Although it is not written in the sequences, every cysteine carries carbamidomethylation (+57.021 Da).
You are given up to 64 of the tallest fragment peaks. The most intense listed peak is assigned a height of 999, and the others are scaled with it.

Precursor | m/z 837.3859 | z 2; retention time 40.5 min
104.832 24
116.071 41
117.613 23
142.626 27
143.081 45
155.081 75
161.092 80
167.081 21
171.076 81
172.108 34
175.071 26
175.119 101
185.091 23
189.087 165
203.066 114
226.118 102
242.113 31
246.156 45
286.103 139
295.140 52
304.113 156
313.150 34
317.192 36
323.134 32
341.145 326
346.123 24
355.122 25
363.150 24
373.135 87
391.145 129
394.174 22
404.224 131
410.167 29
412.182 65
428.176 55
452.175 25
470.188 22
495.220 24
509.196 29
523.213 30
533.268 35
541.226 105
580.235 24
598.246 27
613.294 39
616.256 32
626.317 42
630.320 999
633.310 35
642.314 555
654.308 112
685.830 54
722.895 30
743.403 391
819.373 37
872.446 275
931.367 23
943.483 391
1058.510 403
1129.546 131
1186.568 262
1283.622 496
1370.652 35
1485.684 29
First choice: STDSPGADAELPESAAR
Reliability: very strong
Mods: none; Formula: C67H108N20O30; Precursor error: +1.9 ppm; Intensity explained: 90%; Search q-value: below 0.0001; Taxon: Homo sapiens; Precursor neutral mass: 1672.757 Da
Interpreted peaks: {"175.12": "y1", "246.16": "y2", "317.19": "y3", "404.22": "y4", "533.27": "y5", "630.32": "y6", "743.40": "y7", "872.45": "y8", "943.48": "y9", "1058.51": "y10", "1129.55": "y11", "1186.57": "y12", "1283.62": "y13", "642.31": "y13^2", "1370.65": "y14", "685.83": "y14^2", "1485.68": "y15", "189.09": "b2", "304.11": "b3", "391.15": "b4", "616.26": "b7", "931.37": "b10", "613.29": "y6-17", "633.31": "y13-18^2", "171.08": "b2-18", "286.10": "b3-18", "373.14": "b4-18", "470.19": "b5-18", "598.25": "b7-18", "161.09": "a2", "363.15": "a4", "143.08": "int. AA", "155.08": "int. PG", "167.08": "int. SP-18", "175.07": "int. DS-28", "185.09": "int. SP", "203.07": "int. DS", "226.12": "int. PGA", "242.11": "int. SPG", "313.15": "int. SPGA", "341.15": "int. PGAD", "412.18": "int. PGADA", "541.23": "int. PGADAE"}

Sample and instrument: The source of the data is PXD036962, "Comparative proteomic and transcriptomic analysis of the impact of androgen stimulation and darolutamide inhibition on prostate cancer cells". Sample organism: Homo sapiens. The sample: strain: VCaP; material: prostate cancer cell line. Digestion protease: trypsin. How were the spectra acquired? On Q Exactive Plus, using HCD.